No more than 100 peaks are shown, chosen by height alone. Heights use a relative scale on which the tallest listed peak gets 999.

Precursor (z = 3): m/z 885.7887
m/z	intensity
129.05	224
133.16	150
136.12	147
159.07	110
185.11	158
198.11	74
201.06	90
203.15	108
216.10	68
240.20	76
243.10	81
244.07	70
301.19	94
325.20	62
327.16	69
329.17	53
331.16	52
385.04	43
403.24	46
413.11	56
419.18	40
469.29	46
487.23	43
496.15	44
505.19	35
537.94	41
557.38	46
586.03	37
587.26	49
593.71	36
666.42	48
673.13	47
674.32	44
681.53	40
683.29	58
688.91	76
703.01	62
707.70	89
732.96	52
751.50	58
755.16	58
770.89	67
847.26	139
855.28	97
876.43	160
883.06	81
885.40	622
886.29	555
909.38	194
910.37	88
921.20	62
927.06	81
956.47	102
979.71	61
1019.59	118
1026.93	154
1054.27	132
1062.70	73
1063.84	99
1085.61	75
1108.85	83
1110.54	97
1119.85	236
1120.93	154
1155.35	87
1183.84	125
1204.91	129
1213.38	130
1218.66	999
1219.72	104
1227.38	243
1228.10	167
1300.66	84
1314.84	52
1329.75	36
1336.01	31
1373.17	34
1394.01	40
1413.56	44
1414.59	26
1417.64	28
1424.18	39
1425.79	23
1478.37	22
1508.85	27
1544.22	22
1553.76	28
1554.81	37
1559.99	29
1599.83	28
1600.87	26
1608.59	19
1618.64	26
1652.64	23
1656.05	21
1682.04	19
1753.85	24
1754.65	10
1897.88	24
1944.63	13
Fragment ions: 203.15 (y2), 216.10 (b3), 487.23 (b6), 683.29 (b8), 1300.66 (b14), 1413.56 (b15), 707.70 (b15(2+)), 1599.83 (b16), 927.06 (b18(2+)), 1062.70 (b21(2+)), 1119.85 (b22(2+)), 1183.84 (b24(2+)), 1227.38 (b25(2+)), 185.11 (y2-18), 198.11 (b3-18), 469.29 (b6-18), 1110.54 (b22-18(2+)), 1155.35 (b23(2+) or y23-18(2+)), 159.07 (imm(W)), 1414.59 (b15 iso1), 1600.87 (b16 iso1)
Best match: GSAITGPVAKECADLWPRIASNAGSIA (almost certain)
Modified residues: none
Chemical formula: C115H187N33O37S
Calculated monoisotopic mass: 2654.3486 Da
Error: -1.6 ppm
Intensity explained: 21%
Backbone bonds with an ion: 11 of 26

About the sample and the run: Taxonomy: Xenopus laevis. Peptides were produced with trypsin as the protease. The fragmentation method was HCD, and the measurements were made on Orbitrap Fusion. Fragment m/z values are accurate only to about 0.5.